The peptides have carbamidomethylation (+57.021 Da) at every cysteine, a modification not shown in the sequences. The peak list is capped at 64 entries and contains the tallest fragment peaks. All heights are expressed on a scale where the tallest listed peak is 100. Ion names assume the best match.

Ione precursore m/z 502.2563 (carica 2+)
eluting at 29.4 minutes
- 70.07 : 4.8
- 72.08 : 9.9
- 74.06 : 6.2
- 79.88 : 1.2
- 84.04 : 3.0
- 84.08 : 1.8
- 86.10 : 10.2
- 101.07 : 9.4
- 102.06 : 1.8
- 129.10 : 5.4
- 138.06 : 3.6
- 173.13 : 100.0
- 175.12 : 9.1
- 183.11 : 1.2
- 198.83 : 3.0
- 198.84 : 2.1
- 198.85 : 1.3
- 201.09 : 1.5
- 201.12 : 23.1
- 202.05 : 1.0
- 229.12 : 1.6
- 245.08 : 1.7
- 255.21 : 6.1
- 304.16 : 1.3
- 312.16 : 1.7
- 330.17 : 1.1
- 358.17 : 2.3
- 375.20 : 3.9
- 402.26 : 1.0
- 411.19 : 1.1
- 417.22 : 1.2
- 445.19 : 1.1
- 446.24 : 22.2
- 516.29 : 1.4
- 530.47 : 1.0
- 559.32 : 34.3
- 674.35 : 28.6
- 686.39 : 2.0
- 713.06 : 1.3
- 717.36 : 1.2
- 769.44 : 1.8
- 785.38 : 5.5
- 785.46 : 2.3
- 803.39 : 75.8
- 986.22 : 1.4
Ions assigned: 175.12 y1 +R, 304.16 y2 +E, 375.20 y3 +A, 446.24 y4 +A, 559.32 y5 +I, 674.35 y6 +D, 803.39 y7 +E, 201.12 b2 +TV, 330.17 b3 +E, 445.19 b4 +D, 358.17 y3-NH3, 785.38 y7-H2O, 183.11 b2-H2O, 312.16 b3-H2O, 74.06 a1, 173.13 a2, 201.09 internal AE, 229.12 internal VE, 245.08 internal ED, 72.08 V immonium, 84.04 E-H2O immonium, 86.10 L/I immonium, 102.06 E immonium
Call: TVEDIAAER
Est. probability: 99%
Precursor mass error: -0.1 ppm; Bond coverage: 7 of 8; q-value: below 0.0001; Measured neutral mass: 1002.498 Da

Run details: Derived from Schistosoma mansoni. Sample conditions: material: esophageal fragment; time: adult, 45 days after mouse infection. Protease: trypsin.